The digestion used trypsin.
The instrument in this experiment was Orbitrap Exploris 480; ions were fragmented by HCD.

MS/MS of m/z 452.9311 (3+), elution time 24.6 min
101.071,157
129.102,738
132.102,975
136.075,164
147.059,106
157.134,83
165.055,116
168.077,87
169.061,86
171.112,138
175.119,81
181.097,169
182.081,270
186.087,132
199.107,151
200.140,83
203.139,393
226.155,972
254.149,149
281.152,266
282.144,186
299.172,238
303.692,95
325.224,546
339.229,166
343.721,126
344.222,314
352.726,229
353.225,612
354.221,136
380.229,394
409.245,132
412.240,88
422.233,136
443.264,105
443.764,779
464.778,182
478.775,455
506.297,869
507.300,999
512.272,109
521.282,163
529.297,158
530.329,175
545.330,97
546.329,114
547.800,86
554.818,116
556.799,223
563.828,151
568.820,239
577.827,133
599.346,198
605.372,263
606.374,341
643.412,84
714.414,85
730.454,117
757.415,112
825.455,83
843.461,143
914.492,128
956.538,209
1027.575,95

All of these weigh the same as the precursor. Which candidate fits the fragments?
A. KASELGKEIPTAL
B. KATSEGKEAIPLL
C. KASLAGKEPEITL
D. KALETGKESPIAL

A: KASELGKEIPTAL.

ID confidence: 0.99
Peak annotations: 132.102: y1 | 478.775: b9²⁺ | 203.139: y2 | 568.820: b11-H2O²⁺ | 956.538: b9 | 529.297: b5 | 843.461: b8 | 422.233: b8²⁺ | 577.827: b11²⁺ | 512.272: b5-NH3 | 714.414: b7 | 825.455: b8-H2O | 200.140: b2